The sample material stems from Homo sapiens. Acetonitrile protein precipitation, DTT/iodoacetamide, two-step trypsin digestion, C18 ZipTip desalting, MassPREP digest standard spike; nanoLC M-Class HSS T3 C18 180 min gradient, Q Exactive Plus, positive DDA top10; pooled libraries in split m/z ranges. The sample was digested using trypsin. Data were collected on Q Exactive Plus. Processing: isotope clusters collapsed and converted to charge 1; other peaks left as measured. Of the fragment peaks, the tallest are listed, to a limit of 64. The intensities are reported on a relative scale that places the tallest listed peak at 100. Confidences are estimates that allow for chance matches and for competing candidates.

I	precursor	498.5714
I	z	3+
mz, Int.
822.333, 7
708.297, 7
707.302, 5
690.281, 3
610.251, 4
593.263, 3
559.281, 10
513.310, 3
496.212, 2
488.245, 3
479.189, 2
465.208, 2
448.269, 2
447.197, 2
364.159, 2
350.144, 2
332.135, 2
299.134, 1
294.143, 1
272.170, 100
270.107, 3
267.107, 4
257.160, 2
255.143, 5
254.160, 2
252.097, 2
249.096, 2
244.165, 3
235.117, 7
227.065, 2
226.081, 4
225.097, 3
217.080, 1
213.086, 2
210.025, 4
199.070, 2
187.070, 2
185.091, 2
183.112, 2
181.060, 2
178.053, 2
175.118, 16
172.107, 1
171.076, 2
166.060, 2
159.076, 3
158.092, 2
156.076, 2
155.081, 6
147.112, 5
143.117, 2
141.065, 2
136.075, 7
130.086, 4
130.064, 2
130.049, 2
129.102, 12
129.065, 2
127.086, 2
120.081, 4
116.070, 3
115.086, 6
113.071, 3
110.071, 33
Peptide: DPHETQNLATDPR, secure, 99%
Modified residues: none
Monoisotopic mass: 1492.6906 Da
Bond coverage: 9 of 12
Protein: N-sulphoglucosamine sulphohydrolase (SGSH, P51688)
Residues: 444-456
Organism: Homo sapiens
Interpreted peaks: y1 175.118; y2 272.170; y4 488.245; y5 559.281; b2 213.086; b3 350.144; b4 479.189; b6 708.297; b7 822.333; y1-NH3 158.092; y2-H2O 254.160; y2-NH3 255.143; b3-H2O 332.135; b6-H2O 690.281; a2 185.091; internal TD-H2O 199.070; internal TD 217.080; internal PH 235.117; internal HE-H2O 249.096; internal HE 267.107; internal PHE 364.159; internal PHET 465.208; internal HETQ 496.212; internal PHETQ 593.263; internal PHETQN 707.302; imm(H) 110.071